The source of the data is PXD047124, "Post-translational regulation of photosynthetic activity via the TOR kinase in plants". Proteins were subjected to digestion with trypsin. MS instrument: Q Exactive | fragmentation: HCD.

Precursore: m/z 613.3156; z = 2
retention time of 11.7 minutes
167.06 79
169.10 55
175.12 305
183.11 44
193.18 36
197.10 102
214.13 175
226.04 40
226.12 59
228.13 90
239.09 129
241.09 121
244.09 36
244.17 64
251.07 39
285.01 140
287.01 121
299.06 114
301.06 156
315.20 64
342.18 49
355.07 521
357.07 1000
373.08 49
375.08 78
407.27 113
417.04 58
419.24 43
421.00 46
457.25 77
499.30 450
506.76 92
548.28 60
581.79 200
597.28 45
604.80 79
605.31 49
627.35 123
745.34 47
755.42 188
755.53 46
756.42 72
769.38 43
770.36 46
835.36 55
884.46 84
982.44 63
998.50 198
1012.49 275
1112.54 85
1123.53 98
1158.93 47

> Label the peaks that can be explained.
175.12 (y_1 +R); 499.30 (y_4 +PQV); 627.35 (y_5 +Q); 755.42 (y_6 +Q); 884.46 (y_7 +E); 998.50 (y_8 +N); 1112.54 (y_9 +N); 228.13 (b_2 +IN); 342.18 (b_3 +N)

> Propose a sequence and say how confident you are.
INNEQQPQVR
Chance of being right: 0.99

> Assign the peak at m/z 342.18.
The ion observed at m/z 342.18 is b_3. It represents the first 3 residues (INN), charge 1+.

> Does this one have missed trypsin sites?
No site was missed.

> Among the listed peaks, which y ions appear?
y1, y4, y5, y6, y7, y8 and y9.